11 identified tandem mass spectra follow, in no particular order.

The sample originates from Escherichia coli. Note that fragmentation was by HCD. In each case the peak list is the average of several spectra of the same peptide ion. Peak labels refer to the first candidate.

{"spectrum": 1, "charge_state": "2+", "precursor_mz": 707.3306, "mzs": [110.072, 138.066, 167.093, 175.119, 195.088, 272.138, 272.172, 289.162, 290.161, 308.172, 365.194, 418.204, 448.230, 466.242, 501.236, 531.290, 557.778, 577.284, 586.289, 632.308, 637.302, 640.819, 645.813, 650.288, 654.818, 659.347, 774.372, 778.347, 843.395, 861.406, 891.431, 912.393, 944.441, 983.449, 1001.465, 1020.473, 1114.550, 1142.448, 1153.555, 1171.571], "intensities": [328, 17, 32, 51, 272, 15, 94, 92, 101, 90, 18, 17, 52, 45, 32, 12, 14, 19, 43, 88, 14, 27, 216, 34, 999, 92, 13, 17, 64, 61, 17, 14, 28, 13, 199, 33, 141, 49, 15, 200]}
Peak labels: 110.072 [imm. H]; 167.093 [a2]; 175.119 [y1]; 195.088 [b2]; 272.138 [y2-NH3]; 289.162 [y2]; 290.161 [b3-H2O]; 308.172 [b3]; 365.194 [b4]; 418.204 [y3]; 531.290 [y4]; 659.347 [y5]; 774.372 [y6]; 843.395 [y7-H2O]; 861.406 [y7]
Top candidate: HGLGM(+57.02)SDQIENR [0.99]
Bonds covered: 10 of 11

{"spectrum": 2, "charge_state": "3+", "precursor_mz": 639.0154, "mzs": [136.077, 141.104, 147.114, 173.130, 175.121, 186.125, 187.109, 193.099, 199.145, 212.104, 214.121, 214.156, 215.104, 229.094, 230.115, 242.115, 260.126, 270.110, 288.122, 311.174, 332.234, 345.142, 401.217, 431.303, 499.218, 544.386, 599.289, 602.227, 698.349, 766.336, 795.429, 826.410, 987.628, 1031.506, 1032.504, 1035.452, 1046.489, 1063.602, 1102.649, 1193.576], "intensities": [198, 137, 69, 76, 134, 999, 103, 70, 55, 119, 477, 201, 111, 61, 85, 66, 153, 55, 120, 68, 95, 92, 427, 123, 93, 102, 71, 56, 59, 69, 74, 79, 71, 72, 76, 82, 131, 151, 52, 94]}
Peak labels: 147.114 [y1]; 186.125 [a2]; 212.104 [int GTA-H2O]; 214.121 [b2]; 230.115 [int GTA]; 242.115 [int TGT-H2O]; 260.126 [int TGT]; 332.234 [y3]; 345.142 [int QDT]; 431.303 [y4]; 544.386 [y5]; 602.227 [int PTC(+57.02)QD]; 987.628 [y10]; 1102.649 [y11]
Top candidate: (+57.02)-GVLPTC(+57.02)QDTGTAIIVGKK [0.90]
Bonds covered: 7 of 17

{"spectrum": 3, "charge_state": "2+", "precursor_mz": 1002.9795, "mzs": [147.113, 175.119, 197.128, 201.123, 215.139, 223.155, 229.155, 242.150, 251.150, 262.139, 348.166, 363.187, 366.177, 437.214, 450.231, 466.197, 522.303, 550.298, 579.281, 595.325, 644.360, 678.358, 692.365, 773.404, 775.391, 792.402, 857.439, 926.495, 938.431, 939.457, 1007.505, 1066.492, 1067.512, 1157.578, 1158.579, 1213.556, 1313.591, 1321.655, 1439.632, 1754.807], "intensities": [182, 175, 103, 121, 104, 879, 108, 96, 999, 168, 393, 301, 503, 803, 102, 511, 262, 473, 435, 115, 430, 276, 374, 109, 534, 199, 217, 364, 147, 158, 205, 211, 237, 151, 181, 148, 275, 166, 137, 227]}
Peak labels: 147.113 [y1]; 223.155 [a2]; 242.150 [int IQ]; 251.150 [b2]; 262.139 [y2]; 348.166 [b3-H2O]; 363.187 [y3]; 366.177 [b3]; 437.214 [b4]; 466.197 [y4]; 522.303 [a5]; 550.298 [b5]; 579.281 [y5]; 678.358 [b6]; 692.365 [y6]; 792.402 [b7]; 938.431 [y8]; 1066.492 [y10]; 1067.512 [y10 isotope]; 1213.556 [y11]; 1313.591 [b12]; 1754.807 [y16]
Top candidate: HLDAIQNFGAMDILCTDK [0.99]
Bonds covered: 14 of 17

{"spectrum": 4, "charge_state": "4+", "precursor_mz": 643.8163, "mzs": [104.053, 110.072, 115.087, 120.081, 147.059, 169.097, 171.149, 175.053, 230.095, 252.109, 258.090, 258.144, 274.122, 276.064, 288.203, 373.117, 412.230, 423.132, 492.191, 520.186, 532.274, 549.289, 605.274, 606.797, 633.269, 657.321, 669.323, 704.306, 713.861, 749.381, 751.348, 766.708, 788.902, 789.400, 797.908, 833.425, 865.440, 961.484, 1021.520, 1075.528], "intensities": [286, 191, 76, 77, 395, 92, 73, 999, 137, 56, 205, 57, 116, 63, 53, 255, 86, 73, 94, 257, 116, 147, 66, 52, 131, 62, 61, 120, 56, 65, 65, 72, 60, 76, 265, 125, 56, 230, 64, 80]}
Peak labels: 104.053 [imm. M]; 110.072 [imm. H]; 120.081 [imm. F]; 258.144 [y2-NH3]; 373.117 [int PC(+57.02)D]; 412.230 [y3]; 423.132 [int C(+57.02)DF]; 520.186 [int PC(+57.02)DF]; 532.274 [y14(3+)]; 549.289 [y4]; 606.797 [y10(2+)]; 633.269 [int PC(+57.02)DFI]; 657.321 [y11(2+)]; 704.306 [int PC(+57.02)DFIA]; 713.861 [y12(2+)]; 751.348 [y6]; 788.902 [y14-H2O(2+)]; 789.400 [y14-NH3(2+)]; 797.908 [y14(2+)]; 833.425 [y15(2+)]; 961.484 [y8]
Top candidate: (+28.03)-M(+15.99)VPC(+57.02)DFIAPAITHNPLSDHHQK [0.98]
Bonds covered: 9 of 21

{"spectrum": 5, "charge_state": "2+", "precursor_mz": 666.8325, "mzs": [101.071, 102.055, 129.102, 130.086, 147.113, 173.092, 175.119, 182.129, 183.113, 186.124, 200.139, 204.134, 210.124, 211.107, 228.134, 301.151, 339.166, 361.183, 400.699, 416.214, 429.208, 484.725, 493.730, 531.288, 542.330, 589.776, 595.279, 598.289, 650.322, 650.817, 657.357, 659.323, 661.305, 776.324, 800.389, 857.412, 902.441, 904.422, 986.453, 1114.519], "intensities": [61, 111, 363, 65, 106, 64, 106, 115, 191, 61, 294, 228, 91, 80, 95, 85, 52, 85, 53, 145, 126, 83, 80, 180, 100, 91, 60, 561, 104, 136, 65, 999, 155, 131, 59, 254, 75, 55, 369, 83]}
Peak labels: 129.102 [y1-H2O]; 130.086 [y1-NH3]; 147.113 [y1]; 186.124 [b2]; 204.134 [y2]; 301.151 [b3]; 416.214 [y4]; 542.330 [b5]
Top candidate: KGDLKNM(+15.99)NPDGK [0.90]
Bonds covered: 6 of 11

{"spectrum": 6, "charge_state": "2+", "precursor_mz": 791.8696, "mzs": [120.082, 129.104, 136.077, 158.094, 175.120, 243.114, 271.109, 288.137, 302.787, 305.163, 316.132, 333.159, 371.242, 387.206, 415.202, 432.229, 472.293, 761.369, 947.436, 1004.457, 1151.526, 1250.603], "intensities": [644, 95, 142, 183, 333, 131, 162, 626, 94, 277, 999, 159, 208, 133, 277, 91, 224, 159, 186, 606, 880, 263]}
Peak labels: 120.082 [imm. F]; 158.094 [a1]; 175.120 [y1]; 305.163 [a2]; 316.132 [b2-NH3]; 333.159 [b2]; 371.242 [y3]; 415.202 [b3-NH3]; 432.229 [b3]; 472.293 [y4]; 761.369 [y6]; 947.436 [y8]; 1004.457 [y9]; 1151.526 [y10]; 1250.603 [y11]
Top candidate: (+57.02)-QFVFGGECE(+57.02)TPVR [0.95]
Bonds covered: 8 of 12

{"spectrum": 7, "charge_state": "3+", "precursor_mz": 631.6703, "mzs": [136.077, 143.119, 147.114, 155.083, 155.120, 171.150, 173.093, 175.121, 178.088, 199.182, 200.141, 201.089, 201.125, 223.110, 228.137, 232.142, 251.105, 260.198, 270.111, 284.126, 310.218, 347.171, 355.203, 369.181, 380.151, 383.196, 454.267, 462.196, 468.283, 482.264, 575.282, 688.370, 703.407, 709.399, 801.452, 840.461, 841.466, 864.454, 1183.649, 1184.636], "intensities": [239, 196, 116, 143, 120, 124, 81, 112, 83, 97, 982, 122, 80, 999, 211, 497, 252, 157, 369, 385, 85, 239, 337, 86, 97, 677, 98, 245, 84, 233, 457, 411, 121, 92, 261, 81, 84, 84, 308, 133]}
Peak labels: 175.121 [y1]; 201.125 [a2]; 232.142 [y2]; 270.111 [int PGD]; 284.126 [int PAD]; 347.171 [y3]; 369.181 [int VPGD]; 383.196 [int PADV]; 462.196 [y4]; 482.264 [int PADVV]; 575.282 [y5]; 688.370 [y6]; 801.452 [y7]; 864.454 [b9]; 1183.649 [y11]; 1184.636 [y11 isotope]
Top candidate: (+58.01)-GLPADVVPGDILLLDDGR [0.99]
Bonds covered: 9 of 17

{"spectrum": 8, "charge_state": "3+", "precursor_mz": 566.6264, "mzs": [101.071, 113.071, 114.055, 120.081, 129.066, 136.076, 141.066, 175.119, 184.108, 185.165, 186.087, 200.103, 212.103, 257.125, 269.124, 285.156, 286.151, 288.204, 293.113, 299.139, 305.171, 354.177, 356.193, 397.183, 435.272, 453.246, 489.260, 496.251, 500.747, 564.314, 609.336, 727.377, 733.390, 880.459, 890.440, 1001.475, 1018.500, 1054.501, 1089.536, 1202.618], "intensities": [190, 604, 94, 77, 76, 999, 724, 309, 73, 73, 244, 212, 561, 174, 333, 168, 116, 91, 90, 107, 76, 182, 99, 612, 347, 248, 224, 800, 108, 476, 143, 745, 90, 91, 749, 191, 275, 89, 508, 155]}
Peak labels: 101.071 [imm. Q]; 113.071 [a1]; 120.081 [imm. F]; 129.066 [int AG]; 136.076 [imm. Y]; 141.066 [b1]; 175.119 [y1]; 184.108 [a2]; 186.087 [int GQ]; 200.103 [int AQ]; 212.103 [b2]; 257.125 [int AGQ]; 269.124 [b3]; 285.156 [int GQV]; 288.204 [y2]; 293.113 [int YE]; 356.193 [int AGQV]; 397.183 [b4]; 435.272 [y3]; 496.251 [b5]; 500.747 [y7-H2O(2+)]; 564.314 [y4]; 609.336 [b6]; 727.377 [y5]; 890.440 [y6]; 1001.475 [y7-NH3]; 1018.500 [y7]; 1089.536 [y8]; 1202.618 [y9]
Top candidate: (+43.01)-PAGQVIAQYYEFLR [0.99]
Bonds covered: 13 of 13

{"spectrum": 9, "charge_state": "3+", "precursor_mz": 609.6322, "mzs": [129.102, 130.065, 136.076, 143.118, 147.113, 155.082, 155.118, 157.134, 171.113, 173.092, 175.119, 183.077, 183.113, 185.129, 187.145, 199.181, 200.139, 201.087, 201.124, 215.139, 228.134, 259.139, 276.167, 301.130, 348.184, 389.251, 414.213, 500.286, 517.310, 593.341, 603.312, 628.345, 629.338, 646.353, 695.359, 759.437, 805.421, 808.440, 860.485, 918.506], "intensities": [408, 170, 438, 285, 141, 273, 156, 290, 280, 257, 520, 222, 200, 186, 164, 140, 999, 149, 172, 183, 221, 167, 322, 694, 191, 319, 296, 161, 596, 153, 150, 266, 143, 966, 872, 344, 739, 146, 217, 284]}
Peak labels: 136.076 [imm. Y]; 175.119 [y1]; 200.139 [a2]; 228.134 [b2]; 348.184 [y6(2+)]; 414.213 [b4-H2O]; 695.359 [y6]; 808.440 [y7]
Top candidate: NIFGY(+31.99)QYTIPTHQGR [0.90]
Bonds covered: 4 of 14

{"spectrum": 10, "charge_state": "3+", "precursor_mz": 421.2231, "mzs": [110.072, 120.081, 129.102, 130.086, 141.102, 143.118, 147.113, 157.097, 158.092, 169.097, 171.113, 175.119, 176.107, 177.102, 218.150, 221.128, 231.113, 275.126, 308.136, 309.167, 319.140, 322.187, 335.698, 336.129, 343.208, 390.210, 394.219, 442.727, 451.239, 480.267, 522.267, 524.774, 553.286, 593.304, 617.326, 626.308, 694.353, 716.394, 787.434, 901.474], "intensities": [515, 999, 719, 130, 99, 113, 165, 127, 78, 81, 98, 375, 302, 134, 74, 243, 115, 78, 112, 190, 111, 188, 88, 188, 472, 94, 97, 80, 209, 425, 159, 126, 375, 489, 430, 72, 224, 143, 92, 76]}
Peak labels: 110.072 [imm. H]; 120.081 [imm. F]; 129.102 [a1]; 141.102 [int PA-CO]; 143.118 [int AV-CO]; 157.097 [b1]; 158.092 [y1-NH3]; 169.097 [int PA]; 171.113 [int AV]; 175.119 [y1]; 275.126 [int HH]; 309.167 [y5(2+)]; 319.140 [int GFN]; 343.208 [y3]; 394.219 [y7(2+)]; 442.727 [y8-NH3(2+)]; 451.239 [y8(2+)]; 480.267 [y4]; 524.774 [y9(2+)]; 553.286 [y10(2+)]; 617.326 [y5]; 716.394 [y6]; 787.434 [y7]; 901.474 [y8]
Top candidate: (+43.01)-LGFNAVHHPAR [0.99]
Bonds covered: 9 of 10

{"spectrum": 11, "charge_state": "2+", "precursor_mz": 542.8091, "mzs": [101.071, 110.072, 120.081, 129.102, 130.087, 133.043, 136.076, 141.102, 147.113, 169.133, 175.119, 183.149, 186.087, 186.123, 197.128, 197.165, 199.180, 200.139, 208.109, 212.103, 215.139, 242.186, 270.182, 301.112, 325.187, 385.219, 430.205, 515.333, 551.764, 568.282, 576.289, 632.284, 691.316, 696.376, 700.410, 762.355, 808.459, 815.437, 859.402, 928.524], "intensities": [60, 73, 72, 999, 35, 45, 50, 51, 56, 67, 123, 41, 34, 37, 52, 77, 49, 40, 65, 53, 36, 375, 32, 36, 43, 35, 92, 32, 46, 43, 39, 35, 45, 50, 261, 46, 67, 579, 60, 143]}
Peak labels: 101.071 [imm. Q]; 129.102 [a1]; 175.119 [y1]; 186.087 [int GQ]; 242.186 [a2]; 270.182 [b2]; 301.112 [int DGQ]; 515.333 [y4]; 700.410 [y6]; 815.437 [y7]; 928.524 [y8]
Top candidate: (+57.02)-VIDGQINLR [0.99]
Bonds covered: 5 of 8